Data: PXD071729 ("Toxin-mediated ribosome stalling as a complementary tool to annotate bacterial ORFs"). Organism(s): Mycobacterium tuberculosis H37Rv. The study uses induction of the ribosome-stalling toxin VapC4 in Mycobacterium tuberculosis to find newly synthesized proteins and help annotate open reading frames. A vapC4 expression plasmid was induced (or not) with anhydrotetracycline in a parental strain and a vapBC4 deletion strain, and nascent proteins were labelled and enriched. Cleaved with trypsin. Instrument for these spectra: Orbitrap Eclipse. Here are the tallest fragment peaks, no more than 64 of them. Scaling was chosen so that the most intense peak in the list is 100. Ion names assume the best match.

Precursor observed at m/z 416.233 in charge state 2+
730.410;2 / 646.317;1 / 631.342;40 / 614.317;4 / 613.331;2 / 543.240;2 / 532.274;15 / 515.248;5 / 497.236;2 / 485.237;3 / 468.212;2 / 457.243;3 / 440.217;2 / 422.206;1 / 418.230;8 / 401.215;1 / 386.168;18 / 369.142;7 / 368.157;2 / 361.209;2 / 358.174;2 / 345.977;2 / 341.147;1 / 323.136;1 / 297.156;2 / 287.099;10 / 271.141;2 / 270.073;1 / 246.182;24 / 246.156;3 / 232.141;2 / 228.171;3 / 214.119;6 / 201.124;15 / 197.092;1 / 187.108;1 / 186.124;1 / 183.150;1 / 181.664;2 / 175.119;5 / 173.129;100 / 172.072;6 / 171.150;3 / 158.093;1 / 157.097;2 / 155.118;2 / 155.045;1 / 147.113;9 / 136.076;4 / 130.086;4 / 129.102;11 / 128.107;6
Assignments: 147.113 [y1], 246.182 [y2], 361.209 [y3], 418.230 [y4], 532.274 [y5], 631.342 [y6], 730.410 [y7], 201.124 [b2], 129.102 [y1-H2O], 130.086 [y1-NH3], 228.171 [y2-H2O], 515.248 [y5-NH3], 613.331 [y6-H2O], 614.317 [y6-NH3], 173.129 [a2], 172.072 [internal NG], 186.124 [internal VN-CO], 214.119 [internal VN], 271.141 [internal VNG], 287.099 [internal NGD], 386.168 [internal VNGD]
Suggested sequence: TVVNGDVK - 99%
Modified residues: none
Monoisotopic mass: 830.4498 Da
Backbone bonds with an ion: 7 of 7
From protein: Protein Rv2993c (Rv2993c, I6Y276)
Organism: Mycobacterium tuberculosis